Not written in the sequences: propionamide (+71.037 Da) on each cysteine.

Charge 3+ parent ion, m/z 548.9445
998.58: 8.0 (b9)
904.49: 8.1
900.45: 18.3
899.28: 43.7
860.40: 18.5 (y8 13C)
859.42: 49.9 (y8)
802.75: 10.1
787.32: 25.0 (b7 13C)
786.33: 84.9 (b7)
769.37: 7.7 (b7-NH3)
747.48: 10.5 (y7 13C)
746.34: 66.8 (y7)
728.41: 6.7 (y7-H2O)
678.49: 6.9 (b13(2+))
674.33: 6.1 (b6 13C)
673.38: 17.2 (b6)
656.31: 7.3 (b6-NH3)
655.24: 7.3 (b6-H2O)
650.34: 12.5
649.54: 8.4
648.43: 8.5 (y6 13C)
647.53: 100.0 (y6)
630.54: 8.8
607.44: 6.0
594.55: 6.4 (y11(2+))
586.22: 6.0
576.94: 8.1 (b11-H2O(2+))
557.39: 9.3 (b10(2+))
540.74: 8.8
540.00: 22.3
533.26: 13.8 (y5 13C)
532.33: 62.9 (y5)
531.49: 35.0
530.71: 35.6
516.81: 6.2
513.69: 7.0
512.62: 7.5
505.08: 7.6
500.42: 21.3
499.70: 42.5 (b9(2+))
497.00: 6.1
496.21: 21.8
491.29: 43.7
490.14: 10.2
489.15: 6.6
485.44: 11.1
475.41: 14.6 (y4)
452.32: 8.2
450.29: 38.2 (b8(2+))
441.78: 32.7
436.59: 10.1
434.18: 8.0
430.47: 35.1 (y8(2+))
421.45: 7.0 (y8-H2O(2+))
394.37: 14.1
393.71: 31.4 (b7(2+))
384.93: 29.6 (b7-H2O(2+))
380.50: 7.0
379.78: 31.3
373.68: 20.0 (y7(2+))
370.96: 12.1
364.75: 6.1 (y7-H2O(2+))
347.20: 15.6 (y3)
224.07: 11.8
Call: VDKDNTIIVDGQGDR
Confidence: secure, 99%
Molecular formula: C67H113N21O27
Precursor mass error: +0.1 ppm
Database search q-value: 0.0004
Source protein: Chaperonin GroEL (groL, A0A4P9CBZ7)
Measured neutral mass: 1643.812 Da
Stretches of unproven order: V1-D4, N5-T6, D14-R15

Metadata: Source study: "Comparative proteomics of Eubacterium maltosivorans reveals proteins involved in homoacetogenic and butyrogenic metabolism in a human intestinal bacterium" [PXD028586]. This one is from Eubacterium maltosivorans. Recorded for this sample: material: cells; time: late exponential phase. The proteins underwent trypsin digestion. Instrument: LTQ Orbitrap (fragmentation by CID). Low-resolution MS/MS; allow 0.5 m/z on fragment masses.